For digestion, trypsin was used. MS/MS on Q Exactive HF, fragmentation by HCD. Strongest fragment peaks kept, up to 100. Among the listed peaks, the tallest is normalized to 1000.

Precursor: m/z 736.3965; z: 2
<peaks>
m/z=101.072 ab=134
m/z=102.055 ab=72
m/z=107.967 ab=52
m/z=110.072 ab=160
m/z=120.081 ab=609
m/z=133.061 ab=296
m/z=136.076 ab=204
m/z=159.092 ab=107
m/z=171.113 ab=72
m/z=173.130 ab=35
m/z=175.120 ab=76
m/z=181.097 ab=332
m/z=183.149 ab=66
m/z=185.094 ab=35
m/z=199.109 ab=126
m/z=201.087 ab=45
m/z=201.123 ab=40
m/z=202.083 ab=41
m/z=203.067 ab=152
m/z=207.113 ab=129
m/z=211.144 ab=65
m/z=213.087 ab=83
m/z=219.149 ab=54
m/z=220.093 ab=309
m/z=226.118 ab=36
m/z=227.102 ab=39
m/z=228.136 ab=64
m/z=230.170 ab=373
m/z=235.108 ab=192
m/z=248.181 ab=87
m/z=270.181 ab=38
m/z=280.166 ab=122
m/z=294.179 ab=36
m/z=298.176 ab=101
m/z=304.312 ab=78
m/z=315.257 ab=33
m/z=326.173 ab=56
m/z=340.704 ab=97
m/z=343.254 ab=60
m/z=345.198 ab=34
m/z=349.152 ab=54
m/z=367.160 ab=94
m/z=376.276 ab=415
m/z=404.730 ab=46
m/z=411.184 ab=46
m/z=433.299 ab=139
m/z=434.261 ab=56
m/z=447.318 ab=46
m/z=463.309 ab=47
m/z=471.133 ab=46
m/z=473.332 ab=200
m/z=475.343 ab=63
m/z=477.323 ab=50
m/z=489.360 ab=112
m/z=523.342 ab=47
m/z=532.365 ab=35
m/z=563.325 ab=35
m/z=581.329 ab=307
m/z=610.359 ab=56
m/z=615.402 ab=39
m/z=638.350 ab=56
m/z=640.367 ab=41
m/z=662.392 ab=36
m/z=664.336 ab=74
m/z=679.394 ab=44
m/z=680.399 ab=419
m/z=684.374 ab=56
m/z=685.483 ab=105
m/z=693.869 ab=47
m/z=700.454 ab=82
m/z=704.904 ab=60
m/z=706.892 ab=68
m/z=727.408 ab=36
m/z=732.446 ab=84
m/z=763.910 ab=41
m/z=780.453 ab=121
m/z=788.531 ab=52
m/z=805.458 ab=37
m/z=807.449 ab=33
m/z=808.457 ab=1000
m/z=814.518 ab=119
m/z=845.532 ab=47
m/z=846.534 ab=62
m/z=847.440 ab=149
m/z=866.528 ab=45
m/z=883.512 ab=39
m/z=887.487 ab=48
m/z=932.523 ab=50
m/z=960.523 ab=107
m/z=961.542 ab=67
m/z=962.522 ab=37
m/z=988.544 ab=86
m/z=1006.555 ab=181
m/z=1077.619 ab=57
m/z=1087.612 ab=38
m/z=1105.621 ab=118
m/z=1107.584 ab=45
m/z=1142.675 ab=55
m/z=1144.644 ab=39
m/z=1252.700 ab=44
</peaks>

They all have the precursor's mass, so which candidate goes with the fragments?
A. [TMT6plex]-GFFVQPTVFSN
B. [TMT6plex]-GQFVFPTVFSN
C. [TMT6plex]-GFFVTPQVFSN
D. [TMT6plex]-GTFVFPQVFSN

The answer is A.

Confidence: firm, 99%
Peak annotations: imm. Q 101.07, imm. F 120.08, y1 133.06, y2-H2O 202.08, y2-NH3 203.07, y2 220.09, whole tag 230.17, internal PTV-H2O 280.17, internal PTV 298.18, y3-H2O 349.15, y3 367.16, b2 434.26, b3-H2O 563.33, b3 581.33, b4-H2O 662.39, y6 664.34, b4 680.40, b5 808.46, b6-H2O 887.49, b7-H2O 988.54, b7 1006.56, b8-H2O 1087.61, b8 1105.62, b9 1252.70